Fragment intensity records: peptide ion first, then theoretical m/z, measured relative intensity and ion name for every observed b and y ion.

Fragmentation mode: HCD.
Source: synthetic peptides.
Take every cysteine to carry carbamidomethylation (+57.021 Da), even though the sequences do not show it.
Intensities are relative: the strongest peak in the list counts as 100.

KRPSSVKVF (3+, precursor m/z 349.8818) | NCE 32
166.086[100.00] = y1, 265.155[13.33] = y2, 285.203[6.67] = b2, 328.198[4.45] = b6 2+, 382.221[6.67] = y7 2+, 392.245[6.67] = b7 2+, 393.250[20.01] = y3, 441.780[6.67] = b8 2+, 460.272[11.11] = y8 2+, 492.318[4.45] = y4
556.320[6.67] = b5, 579.350[2.22] = y5, 655.389[60.01] = b6, 666.382[4.45] = y6, 783.484[8.89] = b7

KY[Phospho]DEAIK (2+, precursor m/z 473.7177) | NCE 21
147.113[74.02] = y1, 260.197[17.00] = y2, 331.234[13.00] = y3, 460.277[35.01] = y4, 487.159[33.01] = b3, 616.201[16.00] = b4, 687.239[40.99] = b5, 800.323[100.00] = b6, 818.333[25.00] = y6

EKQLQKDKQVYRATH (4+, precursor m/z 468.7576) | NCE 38
129.066[8.00] = y2 2+, 156.077[100.00] = y1, 257.124[7.00] = y2, 258.145[2.00] = b2, 324.167[4.00] = y5 2+, 328.162[5.00] = y3, 373.196[3.00] = y9 3+, 373.701[5.00] = y6 2+, 386.203[4.00] = b3, 415.895[2.00] = y10 3+
437.730[6.00] = y7 2+, 484.263[9.00] = y4, 496.276[4.00] = y12 3+, 499.287[2.00] = b4, 501.778[9.00] = y8 2+, 559.291[9.00] = y9 2+, 613.349[1.00] = b10 2+, 623.339[9.00] = y10 2+, 627.346[1.00] = b5, 647.326[21.00] = y5
687.368[2.00] = y11 2+, 743.910[1.00] = y12 2+, 746.394[18.99] = y6, 874.453[13.00] = y7, 1002.548[3.00] = y8, 1117.575[3.00] = y9

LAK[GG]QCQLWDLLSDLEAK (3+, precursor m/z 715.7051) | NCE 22
147.113[6.00] = y1, 185.128[10.00] = b2, 218.150[10.00] = y2, 347.193[7.00] = y3, 388.213[3.00] = y7 2+, 422.211[18.01] = b6 2+, 427.266[10.00] = b3, 444.755[5.00] = y8 2+, 460.277[6.00] = y4, 478.753[36.01] = b7 2+
555.325[5.00] = b4, 571.792[48.00] = b8 2+, 575.304[18.01] = y5, 595.309[22.00] = y10 2+, 629.306[60.01] = b9 2+, 651.851[6.00] = y11 2+, 662.336[98.00] = y6, 685.848[62.01] = b10 2+, 715.880[100.00] = y12 2+, 742.390[34.01] = b11 2+
775.420[85.99] = y7, 785.906[8.00] = b12 2+, 795.895[8.00] = y13 2+, 843.414[22.00] = b6, 859.925[8.00] = y14 2+, 888.504[40.99] = y8, 899.961[6.00] = b14 2+, 956.498[37.01] = b7, 964.483[6.00] = b15 2+, 980.993[25.00] = y15 2+
1003.531[83.98] = y9, 1016.512[6.00] = y16 2+, 1189.610[48.00] = y10, 1257.604[4.00] = b9, 1302.694[7.00] = y11

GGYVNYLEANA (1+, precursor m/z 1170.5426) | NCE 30
204.098[8.00] = y2, 275.135[8.00] = y3, 278.114[100.00] = b3, 377.182[64.01] = b4, 404.178[6.00] = y4, 491.225[14.00] = b5, 654.288[46.00] = b6, 767.372[16.00] = b7, 896.415[11.00] = b8, 967.452[8.00] = b9

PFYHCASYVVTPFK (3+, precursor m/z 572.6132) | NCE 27
147.113[22.00] = y1, 245.128[24.00] = b2, 273.129[4.00] = b4 2+, 294.181[13.00] = y2, 353.144[28.00] = b5 2+, 388.663[28.00] = b6 2+, 391.234[100.00] = y3, 432.179[35.01] = b7 2+, 492.282[50.98] = y4, 513.711[34.01] = b8 2+
545.251[5.00] = b4, 563.245[22.00] = b9 2+, 591.350[74.02] = y5, 612.779[5.00] = b10 2+, 654.824[12.00] = y11 2+, 663.303[5.00] = b11 2+, 690.419[40.99] = y6, 736.356[45.00] = y12 2+, 776.318[4.00] = b6, 809.890[11.00] = y13 2+
853.482[23.00] = y7, 863.350[26.00] = b7, 940.514[25.00] = y8, 1011.551[4.00] = y9, 1026.414[37.01] = b8, 1125.482[15.00] = b9, 1171.582[5.00] = y10

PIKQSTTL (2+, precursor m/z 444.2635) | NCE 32
132.102[71.00] = y1, 211.144[34.01] = b2, 233.150[83.98] = y2, 234.152[8.00] = b4 2+, 328.192[9.00] = b6 2+, 339.195[5.00] = y6 2+, 339.239[15.00] = b3, 467.298[28.00] = b4, 549.288[7.00] = y5, 554.330[11.00] = b5
655.377[18.99] = b6, 677.383[100.00] = y6, 756.425[18.01] = b7, 790.467[42.99] = y7

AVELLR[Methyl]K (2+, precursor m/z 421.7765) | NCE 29
147.113[3.00] = y1, 171.113[31.01] = b2, 272.202[2.00] = y4 2+, 300.155[6.00] = b3, 317.230[4.00] = y2, 336.724[10.00] = y5 2+, 386.258[16.00] = y6 2+, 430.314[13.00] = y3, 526.324[4.00] = b5, 543.398[29.00] = y4
672.440[100.00] = y5, 771.509[4.00] = y6

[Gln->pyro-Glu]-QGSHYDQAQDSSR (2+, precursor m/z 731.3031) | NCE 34
175.119[12.00] = y1, 262.151[5.00] = y2, 332.156[3.00] = y6 2+, 349.183[56.98] = y3, 393.152[100.00] = b4, 464.210[17.00] = y4, 556.215[23.00] = b5, 557.215[5.00] = b10 2+, 592.269[18.99] = y5, 603.760[20.00] = y10 2+
647.276[4.00] = y11 2+, 663.306[35.01] = y6, 671.242[40.99] = b6, 791.364[37.99] = y7, 799.301[20.00] = b7, 870.338[11.00] = b8, 906.391[68.02] = y8, 998.396[6.00] = b9, 1069.454[62.99] = y9, 1113.423[8.00] = b10
1200.455[1.00] = b11

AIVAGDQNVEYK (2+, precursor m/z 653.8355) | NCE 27
147.113[5.00] = y1, 185.128[79.00] = b2, 284.197[49.00] = b3, 310.176[12.00] = y2, 355.234[10.00] = b4, 412.255[2.00] = b5, 439.219[11.00] = y3, 476.722[3.00] = y8 2+, 512.241[12.00] = y9 2+, 538.287[4.00] = y4
561.775[33.01] = y10 2+, 652.330[7.00] = y5, 769.384[1.00] = b8, 780.389[11.00] = y6, 868.452[2.00] = b9, 895.416[12.00] = y7, 952.437[93.99] = y8, 997.495[2.00] = b10, 1023.474[100.00] = y9, 1122.543[49.00] = y10

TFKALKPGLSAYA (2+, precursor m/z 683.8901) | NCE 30
249.123[32.08] = b2, 253.118[75.49] = y2, 324.155[9.44] = y3, 377.218[18.87] = b3, 448.255[66.02] = b4, 557.835[28.30] = b11 2+, 559.832[84.91] = y11 2+, 561.340[69.82] = b5, 639.366[32.08] = b12 2+, 678.346[100.00] = y7
689.434[20.75] = b6, 806.441[32.08] = y8, 919.525[43.41] = y9, 956.593[15.10] = b9, 990.562[94.34] = y10, 1043.625[13.21] = b10, 1114.662[47.17] = b11, 1118.657[58.50] = y11